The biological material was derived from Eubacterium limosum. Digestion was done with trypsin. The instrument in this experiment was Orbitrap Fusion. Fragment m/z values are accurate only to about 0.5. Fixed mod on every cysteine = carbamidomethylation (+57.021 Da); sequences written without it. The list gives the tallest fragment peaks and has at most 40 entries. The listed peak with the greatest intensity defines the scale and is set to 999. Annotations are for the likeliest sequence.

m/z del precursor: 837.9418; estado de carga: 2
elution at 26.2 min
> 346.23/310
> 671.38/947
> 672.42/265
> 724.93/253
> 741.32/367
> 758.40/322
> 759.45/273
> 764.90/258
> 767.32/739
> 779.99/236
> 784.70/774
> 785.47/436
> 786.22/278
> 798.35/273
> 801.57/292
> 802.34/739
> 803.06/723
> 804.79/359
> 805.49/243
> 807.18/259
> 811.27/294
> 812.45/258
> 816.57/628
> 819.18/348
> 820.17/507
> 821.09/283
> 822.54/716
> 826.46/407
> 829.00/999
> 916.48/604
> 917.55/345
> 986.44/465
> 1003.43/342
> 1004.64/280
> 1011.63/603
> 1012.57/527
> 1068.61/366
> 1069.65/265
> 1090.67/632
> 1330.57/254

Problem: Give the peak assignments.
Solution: 346.23 (y3); 671.38 (y6); 758.40 (y7); 916.48 (y9); 1003.43 (y10); 1090.67 (y11); 724.93 (y14 2+); 672.42 (b6); 759.45 (b7); 816.57 (b8); 798.35 (b8-H2O); 829.00 (precursor-H2O 2+)

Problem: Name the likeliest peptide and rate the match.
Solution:
1. IICVVSSGTSPEVAQK (very high)

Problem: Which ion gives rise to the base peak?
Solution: m/z 829.00 is identified as precursor-H2O 2+, representing the whole peptide after loss of water.

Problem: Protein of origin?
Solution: Flavodoxin family protein (PTZ04_18290, A0ABT5UV26), residues 116 to 131 (other genes whose proteins hold it: 2).

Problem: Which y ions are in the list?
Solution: y3, y6, y7, y9, y10, y11 and y14.